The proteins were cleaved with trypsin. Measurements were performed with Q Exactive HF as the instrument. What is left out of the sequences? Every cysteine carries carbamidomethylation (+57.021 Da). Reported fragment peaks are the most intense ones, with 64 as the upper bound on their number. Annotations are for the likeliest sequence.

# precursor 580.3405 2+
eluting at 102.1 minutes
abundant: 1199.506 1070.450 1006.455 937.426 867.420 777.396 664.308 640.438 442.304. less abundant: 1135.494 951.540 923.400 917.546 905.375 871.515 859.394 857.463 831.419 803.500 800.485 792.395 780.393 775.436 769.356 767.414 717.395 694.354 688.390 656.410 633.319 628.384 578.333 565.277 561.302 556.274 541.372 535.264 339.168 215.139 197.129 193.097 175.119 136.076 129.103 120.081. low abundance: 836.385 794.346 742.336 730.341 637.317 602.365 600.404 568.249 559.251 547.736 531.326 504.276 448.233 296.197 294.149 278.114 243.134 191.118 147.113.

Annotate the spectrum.
y1 (147.113) | y4 (442.304) | y5 (541.372) | y6 (640.438) | y7 (803.500) | y8 (917.546) | b2 (243.134) | y1-H2O (129.103) | b3-H2O (339.168) | a2 (215.139) | imm. Y (136.076)

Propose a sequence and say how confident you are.
#1 ELNYVVPVVK, high, 99%

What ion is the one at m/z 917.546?
m/z 917.546 is y8: the last 8 residues (NYVVPVVK), charge 1+.